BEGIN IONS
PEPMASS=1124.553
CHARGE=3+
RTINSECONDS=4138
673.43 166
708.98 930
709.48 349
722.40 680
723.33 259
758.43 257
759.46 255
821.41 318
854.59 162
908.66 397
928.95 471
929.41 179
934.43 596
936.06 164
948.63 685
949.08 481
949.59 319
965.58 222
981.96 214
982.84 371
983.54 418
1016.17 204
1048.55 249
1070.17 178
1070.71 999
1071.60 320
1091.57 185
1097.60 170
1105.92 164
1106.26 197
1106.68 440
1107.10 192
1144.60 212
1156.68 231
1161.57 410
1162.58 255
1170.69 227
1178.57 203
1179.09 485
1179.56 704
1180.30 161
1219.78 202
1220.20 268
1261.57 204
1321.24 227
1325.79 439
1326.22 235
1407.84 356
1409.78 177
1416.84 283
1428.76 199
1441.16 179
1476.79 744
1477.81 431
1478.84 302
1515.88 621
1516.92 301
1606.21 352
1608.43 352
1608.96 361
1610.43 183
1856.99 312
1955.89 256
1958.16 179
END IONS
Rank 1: (+304.21)-LGQEGVQREDVPPADLSDQVPDTESETR
Conf.: 0.90
Mods: a TMTpro tag on the N-terminus; Molecular formula: C134[13C]7H228N38[15N]2O55; Theoretical neutral mass: 3370.6449 Da; Share of listed intensity explained: 41%; Cleavages seen: 8 of 27; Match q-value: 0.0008; Observed mass: 3370.637 Da
Fragment ions: 708.98 b10++ | 722.40 y6 | 723.33 y6 iso1 | 758.43 b11++ | 928.95 y17++ | 934.43 y8 | 948.63 b15++ | 1048.55 b17++ | 1091.57 y20-H2O++ | 1106.26 b18++ | 1144.60 y10-NH3 | 1161.57 y10 | 1162.58 y10 iso1 | 1178.57 y21++ | 1219.78 b20++ | 1325.79 b22++ | 1416.84 b10 | 1476.79 y13 | 1515.88 b11 | 1516.92 b11 iso1 | 1856.99 y17 | 1955.89 y18

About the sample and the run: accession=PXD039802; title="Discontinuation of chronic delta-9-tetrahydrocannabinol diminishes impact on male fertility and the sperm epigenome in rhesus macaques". The sample was taken from Macaca mulatta. The sample: run type: fraction series; material: seminal fluid; mixed conditions: pre-THC, moderate THC, heavy THC and post-discontinuation samples plus pooled reference. Digestion was done with trypsin. Spectra from Orbitrap Fusion. Fragment m/z values are accurate only to about 0.5.